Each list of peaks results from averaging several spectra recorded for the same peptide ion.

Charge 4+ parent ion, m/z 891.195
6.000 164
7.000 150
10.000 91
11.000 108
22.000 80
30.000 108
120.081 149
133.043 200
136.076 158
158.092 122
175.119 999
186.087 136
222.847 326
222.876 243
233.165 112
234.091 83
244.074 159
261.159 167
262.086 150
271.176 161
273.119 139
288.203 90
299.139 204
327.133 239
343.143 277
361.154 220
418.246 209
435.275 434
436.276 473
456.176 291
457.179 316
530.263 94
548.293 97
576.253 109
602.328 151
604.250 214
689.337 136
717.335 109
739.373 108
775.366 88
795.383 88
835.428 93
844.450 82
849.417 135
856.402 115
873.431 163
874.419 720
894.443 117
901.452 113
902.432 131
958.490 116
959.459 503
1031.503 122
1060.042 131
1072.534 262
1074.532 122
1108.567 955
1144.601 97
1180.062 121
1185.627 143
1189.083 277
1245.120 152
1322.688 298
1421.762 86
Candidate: C[Carbamidomethyl]TVVDLSGQILC[Carbamidomethyl]PGFIDQHVHLIGGGGEAGPTTR
Reliability: probable, 90%
Other candidates: none
Chemical formula: C153H245N45O49S2 | Cleavages seen: 15 of 33 | Protein: Isoaspartyl dipeptidase (iadA, P39377) | Residues: 50-83 | Protein's organism: Escherichia coli
Fragment ions:
175.119  y1
602.328  y6
902.432  y10
959.459  y11
1072.534  y12
1185.627  y13
1322.688  y14
1421.762  y15
901.452  y18++
1060.042  y21++
1108.567  y22++
739.373  y22+++
1245.120  y24++
262.086  b2
361.154  b3
775.366  b7
1189.083  b21++
158.092  y1-NH3
835.428  y17-NH3++
244.074  b2-H2O
343.143  b3-H2O
1180.062  b21-H2O++
133.043  a1
234.091  a2
186.087  internal-GQ
233.165  internal-FI-CO
261.159  internal-FI
273.119  internal-SGQ
530.263  internal-PGFID
120.081  immonium F

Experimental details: The sample under study is from Escherichia coli. Fragmentation mode: HCD.